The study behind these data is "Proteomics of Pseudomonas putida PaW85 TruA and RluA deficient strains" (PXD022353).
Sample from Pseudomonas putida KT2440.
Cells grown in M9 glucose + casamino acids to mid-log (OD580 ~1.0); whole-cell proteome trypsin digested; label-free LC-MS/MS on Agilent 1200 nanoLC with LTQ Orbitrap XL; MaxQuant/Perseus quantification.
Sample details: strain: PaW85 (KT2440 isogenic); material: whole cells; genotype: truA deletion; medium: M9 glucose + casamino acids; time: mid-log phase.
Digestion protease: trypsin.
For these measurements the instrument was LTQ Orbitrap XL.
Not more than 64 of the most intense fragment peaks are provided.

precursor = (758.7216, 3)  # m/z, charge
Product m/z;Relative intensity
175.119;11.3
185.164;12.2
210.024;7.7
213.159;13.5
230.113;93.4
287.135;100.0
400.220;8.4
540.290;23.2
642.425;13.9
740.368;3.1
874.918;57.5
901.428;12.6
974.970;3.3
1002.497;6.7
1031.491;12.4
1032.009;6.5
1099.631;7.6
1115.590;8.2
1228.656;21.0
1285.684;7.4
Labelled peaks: 175.119 y_1 +R; 540.290 y_9^2+; 740.368 y_13^2+; 874.918 y_16^2+ +PGD; 1031.491 y_19^2+ +LAE; 213.159 b_2 +LV; 287.135 y_2-NH3; 185.164 a_2
Sequence: LVLAEPGDAVDDPARPWPAER
Reliability: fairly high
Modifications: none
Calculated mass: 2273.1440 Da
Error: -0.5 ppm
Intensity explained: 54%
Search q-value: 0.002
Protein: Catalase-related peroxidase (PP_2887, Q88IW2)
Position in protein: 262-282
Organism: Pseudomonas putida
Precursor neutral mass: 2273.143 Da
Order not shown by the fragments: L1-V2, L3-E5, P6-D8, A9-D12, P13-E20